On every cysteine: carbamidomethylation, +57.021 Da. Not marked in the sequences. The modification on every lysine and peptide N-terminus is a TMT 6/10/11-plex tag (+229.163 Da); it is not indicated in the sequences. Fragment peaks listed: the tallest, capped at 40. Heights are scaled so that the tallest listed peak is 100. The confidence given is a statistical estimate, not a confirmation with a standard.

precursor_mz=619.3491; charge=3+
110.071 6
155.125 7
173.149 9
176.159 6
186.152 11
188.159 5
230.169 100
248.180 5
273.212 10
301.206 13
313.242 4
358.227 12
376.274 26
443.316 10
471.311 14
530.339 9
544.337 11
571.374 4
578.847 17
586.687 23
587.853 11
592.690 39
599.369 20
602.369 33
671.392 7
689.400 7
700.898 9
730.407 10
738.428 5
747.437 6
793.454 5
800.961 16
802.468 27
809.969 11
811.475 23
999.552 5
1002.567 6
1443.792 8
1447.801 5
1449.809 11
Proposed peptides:
- AGLQMKS[Phospho]PEK	high
Mods: phosphorylation on S7
Formula: C70[13C]12H142N16[15N]3O24PS
Calculated mass: 1855.0247 Da
Mass error: +0.4 ppm
Matched intensity: 54%
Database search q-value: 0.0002
Protein: Pygopus homolog 2 (PYGO2, Q9BRQ0)
Position in protein: 34-43
Organism: Homo sapiens
Observed mass: 1855.025 Da
Ions assigned: 230.169 whole tag, 273.212 a1, 301.206 b1, 358.227 b2, 376.274 y1, 443.316 a3, 471.311 b3, 544.337 b6++, 571.374 a4, 578.847 b7-H3PO4++, 586.687 precursor-H3PO4+++, 599.369 b4, 602.369 y3, 671.392 y4-H3PO4, 730.407 b5

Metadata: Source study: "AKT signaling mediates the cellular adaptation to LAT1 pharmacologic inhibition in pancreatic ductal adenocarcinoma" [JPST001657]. Derived from Homo sapiens. The study asks how pancreatic cancer cells adapt to pharmacologic inhibition of the amino acid transporter LAT1. MIA PaCa-2 cells were treated with the LAT1 inhibitor JPH203, and a second experiment combined it with the AKT inhibitor MK-2206. Each experiment is one TMT-multiplexed set: the phosphoproteomics set was enriched by IMAC and run as several fractions, and the combination set was run as two runs. The proteins underwent trypsin digestion. The mass spectrometer was Q Exactive.